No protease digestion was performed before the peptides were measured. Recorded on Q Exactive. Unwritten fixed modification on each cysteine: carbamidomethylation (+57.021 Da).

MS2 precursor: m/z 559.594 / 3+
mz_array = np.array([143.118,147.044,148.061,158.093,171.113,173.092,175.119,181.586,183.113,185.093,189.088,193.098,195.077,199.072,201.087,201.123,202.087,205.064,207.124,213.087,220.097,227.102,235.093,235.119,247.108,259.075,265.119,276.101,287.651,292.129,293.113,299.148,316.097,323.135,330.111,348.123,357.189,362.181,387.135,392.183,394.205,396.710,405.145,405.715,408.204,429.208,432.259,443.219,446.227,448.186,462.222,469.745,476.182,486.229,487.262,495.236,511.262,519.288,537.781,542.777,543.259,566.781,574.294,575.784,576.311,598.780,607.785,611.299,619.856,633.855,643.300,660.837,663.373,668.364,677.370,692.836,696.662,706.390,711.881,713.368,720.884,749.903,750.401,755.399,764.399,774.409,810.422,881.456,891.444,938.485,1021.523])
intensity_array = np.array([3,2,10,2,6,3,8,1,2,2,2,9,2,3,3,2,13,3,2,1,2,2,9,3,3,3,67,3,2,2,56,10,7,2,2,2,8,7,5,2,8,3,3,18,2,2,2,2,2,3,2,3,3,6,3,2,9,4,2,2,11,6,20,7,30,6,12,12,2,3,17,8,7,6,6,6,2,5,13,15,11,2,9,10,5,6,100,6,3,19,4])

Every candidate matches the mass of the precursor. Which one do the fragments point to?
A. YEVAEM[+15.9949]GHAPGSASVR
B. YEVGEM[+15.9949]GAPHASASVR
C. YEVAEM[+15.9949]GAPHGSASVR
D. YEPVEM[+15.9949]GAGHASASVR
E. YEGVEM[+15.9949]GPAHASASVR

Answer: C

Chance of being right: 99%
Matched peaks:
- 143.118: internal VA-CO
- 158.093: y1-NH3+
- 171.113: internal VA
- 173.092: internal AE-CO
- 175.119: y1+
- 201.087: internal AE
- 205.064: internal M[+15.9949]G
- 207.124: internal PH-CO
- 235.119: internal PH
- 265.119: a2+
- 276.101: internal M[+15.9949]GA
- 293.113: b2+
- 330.111: internal AEM[+15.9949]-H2O
- 348.123: internal AEM[+15.9949]
- 357.189: y7++
- 392.183: b3+
- 396.710: y8-H2O++
- 405.145: internal AEM[+15.9949]G
- 405.715: y8++
- 432.259: y4+
- 469.745: y10++
- 511.262: y11-CH4SO++
- 519.288: y5+
- 543.259: y11++
- 575.784: y12-CH4SO++
- 576.311: y6+
- 598.780: y12-H2O++
- 607.785: y12++
- 611.299: y13-CH4SO++
- 643.300: y13++
- 660.837: y14-CH4SO++
- 692.836: y14++
- 713.368: y7+
- 810.422: y8+
- 881.456: y9+
- 938.485: y10+
- 1021.523: y11-CH4SO+